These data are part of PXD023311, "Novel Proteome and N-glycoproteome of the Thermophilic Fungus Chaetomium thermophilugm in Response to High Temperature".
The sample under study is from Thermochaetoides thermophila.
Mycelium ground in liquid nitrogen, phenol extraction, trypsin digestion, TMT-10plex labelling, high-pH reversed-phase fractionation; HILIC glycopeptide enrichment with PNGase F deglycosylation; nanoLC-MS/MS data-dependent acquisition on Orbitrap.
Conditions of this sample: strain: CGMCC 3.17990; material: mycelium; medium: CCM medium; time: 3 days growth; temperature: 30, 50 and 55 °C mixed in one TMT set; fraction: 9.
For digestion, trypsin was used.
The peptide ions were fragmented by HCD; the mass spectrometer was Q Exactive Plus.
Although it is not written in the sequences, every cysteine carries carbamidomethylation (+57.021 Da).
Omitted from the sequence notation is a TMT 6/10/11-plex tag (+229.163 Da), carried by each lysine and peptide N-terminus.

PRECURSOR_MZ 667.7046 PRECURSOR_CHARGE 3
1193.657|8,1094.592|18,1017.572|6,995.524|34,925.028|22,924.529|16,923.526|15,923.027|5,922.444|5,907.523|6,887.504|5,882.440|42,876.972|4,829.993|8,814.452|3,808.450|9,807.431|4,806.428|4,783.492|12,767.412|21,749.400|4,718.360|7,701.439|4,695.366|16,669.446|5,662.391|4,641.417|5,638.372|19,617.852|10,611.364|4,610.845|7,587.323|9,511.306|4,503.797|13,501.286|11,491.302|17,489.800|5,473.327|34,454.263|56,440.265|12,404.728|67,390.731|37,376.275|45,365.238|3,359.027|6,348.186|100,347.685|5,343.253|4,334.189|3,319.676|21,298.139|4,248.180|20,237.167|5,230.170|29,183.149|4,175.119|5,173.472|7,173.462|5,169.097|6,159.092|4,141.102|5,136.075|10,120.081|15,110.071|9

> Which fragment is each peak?
H immonium at 110.071, F immonium at 120.081, whole tag at 230.170, b4²⁺ at 319.676, b5²⁺ at 348.186, y1 at 376.275, b6²⁺ at 404.728, b7²⁺ at 454.263, y2 at 491.302, b3 at 501.286, b8²⁺ at 503.797, b10²⁺ at 617.852, y3 at 638.372, b5 at 695.366, y4-H2O at 749.400, y4 at 767.412, y12-H2O²⁺ at 806.428, b6 at 808.450, y5 at 882.440, b7 at 907.523, y6 at 995.524, y7 at 1094.592, y8 at 1193.657

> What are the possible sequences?
AAEHGIVVLDEFDK - almost certain

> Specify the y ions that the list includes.
y1, y2, y3, y4, y5, y6, y7 and y8.

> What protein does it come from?
Uncharacterized protein (CTHT_0006220, G0RYC7, Chaetomium thermophilum), residues 268 to 281.